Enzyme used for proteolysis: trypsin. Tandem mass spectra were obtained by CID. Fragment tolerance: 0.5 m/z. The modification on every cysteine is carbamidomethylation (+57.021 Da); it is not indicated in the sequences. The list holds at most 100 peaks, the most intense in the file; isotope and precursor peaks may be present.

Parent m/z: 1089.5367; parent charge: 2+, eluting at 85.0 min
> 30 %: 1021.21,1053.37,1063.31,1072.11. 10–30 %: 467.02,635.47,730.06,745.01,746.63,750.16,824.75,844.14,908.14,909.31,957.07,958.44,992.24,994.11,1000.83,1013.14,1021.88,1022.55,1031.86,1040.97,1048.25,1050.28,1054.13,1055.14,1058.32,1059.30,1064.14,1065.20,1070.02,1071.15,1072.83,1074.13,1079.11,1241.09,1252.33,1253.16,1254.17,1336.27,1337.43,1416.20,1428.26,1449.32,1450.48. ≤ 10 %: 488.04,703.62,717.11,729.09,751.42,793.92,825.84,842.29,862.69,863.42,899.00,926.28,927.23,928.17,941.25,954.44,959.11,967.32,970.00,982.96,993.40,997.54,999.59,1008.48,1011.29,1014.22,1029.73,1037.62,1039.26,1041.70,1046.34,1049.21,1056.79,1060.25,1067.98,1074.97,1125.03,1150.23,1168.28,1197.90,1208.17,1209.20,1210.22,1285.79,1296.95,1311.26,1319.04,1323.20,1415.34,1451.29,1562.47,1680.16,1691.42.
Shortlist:
#1 NPSADMLLQESELDFDLIK, 90%
PTMs: none | Formula: C95H152N22O34S | Theoretical neutral mass: 2177.0562 Da | Bond coverage: 8 of 18 | Observed mass: 2177.059 Da
Peak labels:
488.04 → y4
750.16 → y6
992.24 → y8
1079.11 → y9
1208.17 → y10
1336.27 → y11
1449.32 → y12
1562.47 → y13
729.09 → b7
842.29 → b8
970.00 → b9
1428.26 → b13
467.02 → b5-H2O
1168.28 → b11-H2O
993.40 → y8 M+1
1209.20 → y10 M+1
1337.43 → y11 M+1
1450.48 → y12 M+1